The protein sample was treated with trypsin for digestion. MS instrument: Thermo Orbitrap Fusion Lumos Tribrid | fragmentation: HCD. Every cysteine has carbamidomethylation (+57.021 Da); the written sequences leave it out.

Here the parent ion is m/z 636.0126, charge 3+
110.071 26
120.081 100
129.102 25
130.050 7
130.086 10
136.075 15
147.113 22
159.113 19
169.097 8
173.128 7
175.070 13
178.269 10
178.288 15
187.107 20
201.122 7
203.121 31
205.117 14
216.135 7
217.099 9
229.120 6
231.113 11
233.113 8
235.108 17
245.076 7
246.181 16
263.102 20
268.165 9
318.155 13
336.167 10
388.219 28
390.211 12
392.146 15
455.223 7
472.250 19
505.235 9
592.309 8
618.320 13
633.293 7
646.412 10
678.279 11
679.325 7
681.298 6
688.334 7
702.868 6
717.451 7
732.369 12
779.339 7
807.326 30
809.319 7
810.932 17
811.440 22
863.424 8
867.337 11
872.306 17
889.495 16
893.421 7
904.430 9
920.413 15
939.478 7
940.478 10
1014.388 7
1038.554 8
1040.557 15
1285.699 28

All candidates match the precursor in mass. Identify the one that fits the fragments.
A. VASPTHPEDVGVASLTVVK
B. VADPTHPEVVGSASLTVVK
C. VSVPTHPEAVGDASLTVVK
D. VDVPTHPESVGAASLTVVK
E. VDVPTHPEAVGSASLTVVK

VSVPTHPEAVGDASLTVVK, candidate C.

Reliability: 99%
Peaks accounted for:
y13	1285.699
imm H	110.071
y1-H2O	129.102
y1	147.113
y16++ isotope	811.440
b2	187.107
a2	159.113
y16++	810.932
y9	889.495
y2	246.181
int(PTH-H2O)	318.155
y6	646.412
int(PTH)	336.167
y1-NH3	130.086
b3-H2O	268.165
b2-H2O	169.097
y7	717.451
y3++	173.128